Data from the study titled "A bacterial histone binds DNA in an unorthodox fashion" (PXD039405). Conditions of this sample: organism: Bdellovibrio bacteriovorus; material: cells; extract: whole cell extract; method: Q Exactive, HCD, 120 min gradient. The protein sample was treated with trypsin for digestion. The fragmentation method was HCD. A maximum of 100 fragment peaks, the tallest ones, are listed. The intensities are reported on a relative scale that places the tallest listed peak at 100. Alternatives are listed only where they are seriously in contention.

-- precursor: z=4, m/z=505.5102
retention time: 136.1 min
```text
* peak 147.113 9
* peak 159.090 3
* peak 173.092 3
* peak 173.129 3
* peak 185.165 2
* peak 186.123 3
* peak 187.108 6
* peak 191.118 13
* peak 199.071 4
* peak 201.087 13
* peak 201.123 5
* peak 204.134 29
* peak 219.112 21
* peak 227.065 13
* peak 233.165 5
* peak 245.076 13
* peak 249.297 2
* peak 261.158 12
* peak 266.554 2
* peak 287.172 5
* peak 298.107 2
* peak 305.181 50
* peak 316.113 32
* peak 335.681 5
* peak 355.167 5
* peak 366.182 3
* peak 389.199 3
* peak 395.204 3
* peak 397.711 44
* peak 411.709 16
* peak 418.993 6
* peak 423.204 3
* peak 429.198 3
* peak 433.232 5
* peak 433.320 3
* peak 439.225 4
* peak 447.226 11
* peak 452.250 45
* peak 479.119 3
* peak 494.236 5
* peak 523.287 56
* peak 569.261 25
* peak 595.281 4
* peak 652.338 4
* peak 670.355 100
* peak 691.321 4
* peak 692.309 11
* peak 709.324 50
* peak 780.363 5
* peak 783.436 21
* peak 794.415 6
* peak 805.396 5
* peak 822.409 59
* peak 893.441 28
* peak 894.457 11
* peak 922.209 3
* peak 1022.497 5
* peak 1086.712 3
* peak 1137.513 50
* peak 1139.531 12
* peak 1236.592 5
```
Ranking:
1. LGDHATNIAEDVIFAFTGK	0.99
PTMs: none
Chemical formula: C91H139N23O29
Calculated mass: 2018.0109 Da
Explained intensity: 83%
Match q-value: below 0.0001
Neutral mass: 2018.012 Da
Order not shown by the fragments: L1-A5
Interpreted peaks:
147.113: y1
204.134: y2
305.181: y3
452.250: y4
523.287: y5
670.355: y6
335.681: y6++
783.436: y7
494.236: b5
595.281: b6
709.324: b7
355.167: b7++
822.409: b8
411.709: b8++
893.441: b9
447.226: b9++
1022.497: b10
1137.513: b11
569.261: b11++
1236.592: b12
186.123: y2-H2O
187.108: y2-NH3
287.172: y3-H2O
652.338: y6-H2O
691.321: b7-H2O
794.415: a8
173.092: int(AT)
191.118: int(FA-CO)
201.087: int(AE)
219.112: int(FA)
227.065: int(ED-H2O)
233.165: int(IF-CO)
245.076: int(ED)
261.158: int(IF)
316.113: int(AED)
366.182: int(FAF)
429.198: int(IAED)